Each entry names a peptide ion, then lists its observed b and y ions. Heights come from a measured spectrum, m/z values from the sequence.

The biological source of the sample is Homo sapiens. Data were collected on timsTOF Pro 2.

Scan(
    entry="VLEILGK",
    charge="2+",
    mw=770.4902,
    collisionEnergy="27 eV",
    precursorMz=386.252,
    ions={204.134: (611, "y2"), 317.218: (641, "y3"), 342.202: (353, "b3"), 430.302: (323, "y4"), 455.286: (270, "b4"), 559.345: (397, "y5"), 672.429: (999, "y6")}
)

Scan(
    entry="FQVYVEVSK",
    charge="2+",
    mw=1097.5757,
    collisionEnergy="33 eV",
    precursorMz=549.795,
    ions={234.145: (309, "y2"), 276.134: (400, "b2"), 333.213: (999, "y3"), 375.203: (211, "b3"), 462.256: (189, "y4"), 561.324: (446, "y5"), 637.334: (128, "b5"), 724.388: (639, "y6"), 766.377: (128, "b6"), 823.456: (919, "y7"), 951.515: (336, "y8"), 952.477: (226, "b8")}
)

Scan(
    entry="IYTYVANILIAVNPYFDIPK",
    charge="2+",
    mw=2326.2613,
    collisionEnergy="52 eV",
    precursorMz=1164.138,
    ions={244.166: (506, "y2"), 357.250: (415, "y3"), 378.202: (597, "b3"), 541.266: (661, "b4"), 640.334: (915, "b5"), 711.371: (545, "b6"), 825.414: (532, "b7"), 879.461: (357, "y7"), 938.498: (707, "b8"), 993.504: (409, "y8"), 1051.582: (590, "b9"), 1092.572: (311, "y9"), 1163.609: (999, "y10"), 1164.666: (143, "b10"), 1235.703: (370, "b11"), 1276.694: (201, "y11"), 1389.778: (318, "y12"), 1502.862: (357, "y13"), 1687.942: (285, "y15")}
)

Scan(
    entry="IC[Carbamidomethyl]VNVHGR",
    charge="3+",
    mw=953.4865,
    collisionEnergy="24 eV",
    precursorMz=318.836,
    ions={232.140: (763, "y2"), 369.199: (999, "y3"), 468.268: (827, "y4"), 582.311: (935, "y5"), 681.379: (440, "y6")}
)

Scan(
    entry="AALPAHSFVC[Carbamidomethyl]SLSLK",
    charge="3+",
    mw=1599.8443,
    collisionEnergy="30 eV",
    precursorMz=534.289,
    ions={347.229: (459, "y3"), 447.745: (49, "b9^2"), 589.305: (672, "y10^2"), 624.824: (513, "y11^2"), 673.350: (393, "y12^2"), 707.376: (229, "y6"), 729.892: (999, "y13^2"), 806.444: (579, "y7"), 953.512: (382, "y8"), 1040.544: (508, "y9"), 1054.514: (147, "b10"), 1454.746: (49, "b14")}
)

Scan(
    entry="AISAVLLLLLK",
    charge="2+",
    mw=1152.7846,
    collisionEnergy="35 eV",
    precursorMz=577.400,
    ions={343.198: (597, "b4"), 373.281: (649, "y3"), 442.266: (649, "b5"), 486.365: (529, "y4"), 555.350: (470, "b6"), 599.449: (365, "y5"), 668.434: (634, "b7"), 712.533: (716, "y6"), 811.602: (500, "y7"), 882.639: (403, "y8"), 969.671: (999, "y9")}
)

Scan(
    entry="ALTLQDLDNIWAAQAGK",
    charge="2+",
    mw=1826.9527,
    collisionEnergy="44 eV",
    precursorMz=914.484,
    ions={275.171: (239, "y3"), 286.176: (444, "b3"), 399.260: (400, "b4"), 403.230: (530, "y4"), 474.267: (565, "y5"), 527.319: (173, "b5"), 545.304: (893, "y6"), 642.346: (113, "b6"), 731.383: (999, "y7"), 755.430: (141, "b7"), 844.468: (242, "y8"), 870.457: (348, "b8"), 958.510: (560, "y9"), 984.500: (116, "b9"), 1073.537: (259, "y10"), 1097.584: (348, "b10"), 1186.621: (318, "y11"), 1283.663: (143, "b11"), 1301.648: (281, "y12"), 1425.737: (131, "b13"), 1429.707: (212, "y13"), 1542.791: (158, "y14"), 1553.796: (113, "b14"), 1643.839: (121, "y15")}
)

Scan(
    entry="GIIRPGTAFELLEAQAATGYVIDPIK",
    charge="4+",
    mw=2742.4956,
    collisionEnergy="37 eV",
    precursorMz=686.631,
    ions={260.197: (530, "y2"), 472.277: (424, "y4"), 521.788: (553, "b10^2"), 578.330: (352, "b11^2"), 585.361: (396, "y5"), 634.872: (580, "b12^2"), 684.429: (357, "y6"), 695.420: (508, "b7"), 699.393: (419, "b13^2"), 766.457: (999, "b8"), 794.933: (491, "y15^2"), 904.514: (458, "y8"), 913.525: (497, "b9"), 920.502: (569, "b18^2"), 1005.562: (117, "y9"), 1042.568: (340, "b10"), 1076.599: (301, "y10"), 1155.652: (385, "b11"), 1287.202: (50, "y24^2")}
)